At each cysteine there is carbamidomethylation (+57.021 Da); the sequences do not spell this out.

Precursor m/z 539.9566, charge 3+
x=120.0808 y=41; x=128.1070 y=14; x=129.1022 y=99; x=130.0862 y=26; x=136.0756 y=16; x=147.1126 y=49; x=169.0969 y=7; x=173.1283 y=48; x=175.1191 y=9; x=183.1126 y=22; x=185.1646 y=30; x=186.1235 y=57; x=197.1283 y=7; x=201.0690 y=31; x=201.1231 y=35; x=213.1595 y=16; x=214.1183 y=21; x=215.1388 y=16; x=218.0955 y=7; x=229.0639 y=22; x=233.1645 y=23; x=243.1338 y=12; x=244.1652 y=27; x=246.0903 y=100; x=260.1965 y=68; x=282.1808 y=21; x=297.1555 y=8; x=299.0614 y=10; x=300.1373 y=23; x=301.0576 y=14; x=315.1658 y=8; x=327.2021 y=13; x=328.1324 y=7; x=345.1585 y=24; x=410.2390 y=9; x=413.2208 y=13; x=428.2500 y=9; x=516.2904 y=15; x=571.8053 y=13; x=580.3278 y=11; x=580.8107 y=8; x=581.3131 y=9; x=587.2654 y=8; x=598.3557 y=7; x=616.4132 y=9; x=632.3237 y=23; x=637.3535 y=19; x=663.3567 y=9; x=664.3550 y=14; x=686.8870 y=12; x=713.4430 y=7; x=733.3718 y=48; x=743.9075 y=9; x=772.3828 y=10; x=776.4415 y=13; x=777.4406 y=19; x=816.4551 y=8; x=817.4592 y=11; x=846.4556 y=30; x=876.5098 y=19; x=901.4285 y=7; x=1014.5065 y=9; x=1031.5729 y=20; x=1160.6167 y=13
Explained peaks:
  147.1126 y1 +K
  260.1965 y2 +I
  632.3237 y6
  733.3718 y7 +T
  846.4556 y8 +L
  1031.5729 y10 +GK
  516.2904 y10^2
  1160.6167 y11 +E
  580.8107 y11^2
  637.3535 y12^2 +L
  686.8870 y13^2 +V
  743.9075 y14^2 +N
  246.0903 b2 +MN
  345.1585 b3 +V
  129.1022 y1-H2O
  130.0862 y1-NH3
  571.8053 y11-H2O^2
  229.0639 b2-NH3
  328.1324 b3-NH3
  218.0955 a2
  297.1555 int. EGK-H2O
  315.1658 int. EGK
  327.2021 int. NVL
  428.2500 int. LEGK
  581.3131 y11^2 iso1
First choice: MNVLEGKLTGAEDIK
Confidence in the match: 99%
PTMs: none | Calculated mass: 1616.8444 Da | Mass error: +2.2 ppm | Share of listed intensity explained: 49% | Cleavages seen: 10 of 14 | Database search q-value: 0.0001 | Order taken from the database: G6-K7, G10-D13

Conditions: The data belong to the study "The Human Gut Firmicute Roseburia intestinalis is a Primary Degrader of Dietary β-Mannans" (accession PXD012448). Sample species: Roseburia intestinalis L1-82. Digest: trypsin. Mass spectrometer: Q Exactive. Fragmentation method: HCD.